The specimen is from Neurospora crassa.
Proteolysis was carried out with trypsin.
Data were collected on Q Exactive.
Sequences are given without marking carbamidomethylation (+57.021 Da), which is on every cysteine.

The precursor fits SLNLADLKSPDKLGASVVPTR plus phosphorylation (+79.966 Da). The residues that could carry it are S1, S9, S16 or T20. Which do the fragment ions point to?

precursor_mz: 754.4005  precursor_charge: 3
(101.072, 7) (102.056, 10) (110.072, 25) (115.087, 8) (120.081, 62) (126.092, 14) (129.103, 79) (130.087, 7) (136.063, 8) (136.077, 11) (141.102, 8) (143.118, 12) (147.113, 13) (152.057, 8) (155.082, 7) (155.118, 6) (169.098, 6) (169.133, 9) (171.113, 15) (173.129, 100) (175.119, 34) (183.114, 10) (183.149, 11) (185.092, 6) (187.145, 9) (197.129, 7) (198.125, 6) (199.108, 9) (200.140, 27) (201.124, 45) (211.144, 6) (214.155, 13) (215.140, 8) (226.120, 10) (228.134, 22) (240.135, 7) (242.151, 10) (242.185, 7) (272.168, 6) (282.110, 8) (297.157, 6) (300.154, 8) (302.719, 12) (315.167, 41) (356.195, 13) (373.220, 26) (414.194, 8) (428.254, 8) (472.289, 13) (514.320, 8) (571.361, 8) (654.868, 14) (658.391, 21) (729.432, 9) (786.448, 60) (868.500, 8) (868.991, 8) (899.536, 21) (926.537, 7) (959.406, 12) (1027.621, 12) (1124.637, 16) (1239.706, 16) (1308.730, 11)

Judged by y6 at 658.391, y8 at 786.448 and y9 at 899.536, the fit is to S9 and not to S16. Looking at b2 at 201.124, b3 at 315.167 and b4 at 428.254, the match is with S9, not with S1. The observation of y3 at 373.220, y8 at 786.448 and y9 at 899.536 is consistent with S9 and inconsistent with T20. Answer: S9 (SLNLADLKS(+79.97)PDKLGASVVPTR).

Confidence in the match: firm, 99%
Fragment assignments: int. LG-CO = 143.118, int. VP-CO = 169.133, int. LG = 171.113, a2 = 173.129, y1 = 175.119, b2-H2O = 183.114, int. VP = 197.129, int. PT = 199.108, b2 = 201.124, y4-NH3++ = 228.134, int. LGA = 242.151, int. LK = 242.185, b3-H2O = 297.157, int. LAD = 300.154, b3 = 315.167, y3-NH3 = 356.195, y3 = 373.220, b4 = 428.254, y4 = 472.289, y10++ = 514.320, y5 = 571.361, y13-H3PO4++ = 654.868, y6 = 658.391, y7 = 729.432, y8 = 786.448, y17-H3PO4++ = 868.500, y9 = 899.536, y10 = 1027.621, y11-H2O = 1124.637, y12 = 1239.706, y13-H3PO4 = 1308.730